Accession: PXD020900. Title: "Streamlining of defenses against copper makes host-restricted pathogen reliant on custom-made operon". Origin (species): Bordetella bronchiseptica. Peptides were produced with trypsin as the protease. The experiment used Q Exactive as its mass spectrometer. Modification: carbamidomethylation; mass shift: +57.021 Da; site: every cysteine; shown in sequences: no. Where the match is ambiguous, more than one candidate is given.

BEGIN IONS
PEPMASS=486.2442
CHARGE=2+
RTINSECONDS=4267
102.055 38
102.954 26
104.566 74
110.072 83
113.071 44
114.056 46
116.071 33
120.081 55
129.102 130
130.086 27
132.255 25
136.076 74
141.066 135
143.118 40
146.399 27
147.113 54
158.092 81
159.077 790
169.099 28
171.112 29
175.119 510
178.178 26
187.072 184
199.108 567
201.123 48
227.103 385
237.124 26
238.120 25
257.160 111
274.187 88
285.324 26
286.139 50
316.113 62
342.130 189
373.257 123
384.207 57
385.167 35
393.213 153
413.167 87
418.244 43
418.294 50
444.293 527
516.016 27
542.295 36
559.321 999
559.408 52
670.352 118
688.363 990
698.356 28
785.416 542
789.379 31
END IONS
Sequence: DAPEDAVVR
Assignment confidence: almost certain
PTMs: none | Explained intensity: 84% | Backbone bonds with an ion: 7 of 8 | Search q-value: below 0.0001 | Protein match: Universal stress family protein (L490_4361, A0ABR4RLR1) | Residues: 188-196 | Species: Bordetella bronchiseptica | Order taken from the database: D1-A2
Marked peaks: y1 +R at 175.119; y2 +V at 274.187; y3 +V at 373.257; y4 +A at 444.293; y5 +D at 559.321; y6 +E at 688.363; y7 +P at 785.416; y7++ at 393.213; b2 +DA at 187.072; b4 +PE at 413.167; y1-NH3 at 158.092; y2-NH3 at 257.160; y5-NH3 at 542.295; y6-H2O at 670.352; y7-H2O++ at 384.207; a2 at 159.077; AV-CO internal at 143.118; AP internal at 169.099; AV internal at 171.112; PE-CO internal at 199.108; PE internal at 227.103; DAV internal at 286.139; EDA internal at 316.113; PED internal at 342.130; Imm-E at 102.055